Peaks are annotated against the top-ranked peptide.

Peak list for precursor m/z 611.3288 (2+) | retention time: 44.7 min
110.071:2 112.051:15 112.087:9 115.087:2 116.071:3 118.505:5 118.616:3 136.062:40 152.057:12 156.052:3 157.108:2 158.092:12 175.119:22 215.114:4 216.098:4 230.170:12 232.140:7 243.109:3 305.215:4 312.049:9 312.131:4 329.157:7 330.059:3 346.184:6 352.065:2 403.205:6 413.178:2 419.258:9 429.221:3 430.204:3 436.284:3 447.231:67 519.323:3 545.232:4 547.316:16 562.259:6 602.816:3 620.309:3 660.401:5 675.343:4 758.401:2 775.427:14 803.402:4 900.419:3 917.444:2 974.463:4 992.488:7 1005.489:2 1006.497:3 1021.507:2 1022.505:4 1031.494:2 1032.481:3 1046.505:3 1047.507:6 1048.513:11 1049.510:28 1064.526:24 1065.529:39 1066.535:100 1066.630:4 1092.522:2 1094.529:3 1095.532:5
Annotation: y1 +R (175.119); y2 +G (232.140); y3 +N (346.184); y4 +T (447.231); y5 +D (562.259); y6 +L (675.343); y7 +Q (803.402); b1 +(tmtpro)-N (419.258); b2 +Q (547.316); b3 +L (660.401); b4 +D (775.427); y1-H2O (157.108); y1-NH3 (158.092); y2-NH3 (215.114); y3-NH3 (329.157); y4-H2O (429.221); y4-NH3 (430.204); y5-NH3 (545.232); b4-NH3 (758.401); a2 (519.323); parent-NH3++ (602.816); R-NH3 immonium (112.087); intact tag (305.215)
Best hit: (tmtpro)-NQLDTNGR
Probability: 99%
PTMs: a TMTpro tag on the N-terminus
Precursor mass error: -0.3 ppm
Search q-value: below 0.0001
Neutral mass: 1220.643 Da
Residues the ladder does not order: none

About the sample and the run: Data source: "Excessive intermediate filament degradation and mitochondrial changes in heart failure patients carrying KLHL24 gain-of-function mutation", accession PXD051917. Species sampled: Homo sapiens. Enzymatic digestion was performed using trypsin. Data were collected with HCD fragmentation on Orbitrap Exploris 480.